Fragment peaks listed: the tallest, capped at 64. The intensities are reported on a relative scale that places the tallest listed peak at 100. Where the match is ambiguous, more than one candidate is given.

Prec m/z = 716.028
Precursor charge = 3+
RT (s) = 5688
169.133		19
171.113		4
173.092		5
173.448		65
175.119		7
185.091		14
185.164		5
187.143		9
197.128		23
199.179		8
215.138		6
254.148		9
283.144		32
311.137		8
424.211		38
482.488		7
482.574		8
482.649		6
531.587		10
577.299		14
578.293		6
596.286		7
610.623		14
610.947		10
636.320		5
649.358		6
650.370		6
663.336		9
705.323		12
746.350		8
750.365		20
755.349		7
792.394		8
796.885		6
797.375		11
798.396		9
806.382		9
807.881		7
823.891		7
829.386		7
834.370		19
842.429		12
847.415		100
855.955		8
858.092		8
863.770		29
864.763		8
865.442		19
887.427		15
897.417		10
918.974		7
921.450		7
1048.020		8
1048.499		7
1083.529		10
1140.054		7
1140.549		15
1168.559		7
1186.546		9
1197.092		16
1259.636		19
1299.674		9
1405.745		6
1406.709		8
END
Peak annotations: 847.415 = y9; 424.211 = y9++; 283.144 = a2; 750.365 = y8; 1259.636 = y13; 887.427 = b7; 1299.674 = b11; 663.336 = y7; 311.137 = b2; 1168.559 = b10-H2O; 921.450 = b17++
Call: FYGYDKIPTTLPSGEATTGK - 0.90
Calculated mass: 2145.0630 Da
Bond coverage: 6 of 19
Measured neutral mass: 2145.062 Da

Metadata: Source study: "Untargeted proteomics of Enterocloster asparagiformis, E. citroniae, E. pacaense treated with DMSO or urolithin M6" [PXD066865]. The sample: material: cell lysate; treatment: vehicle (DMSO); time: 4 h. The protein sample was treated with trypsin for digestion. These spectra were measured on Orbitrap Fusion.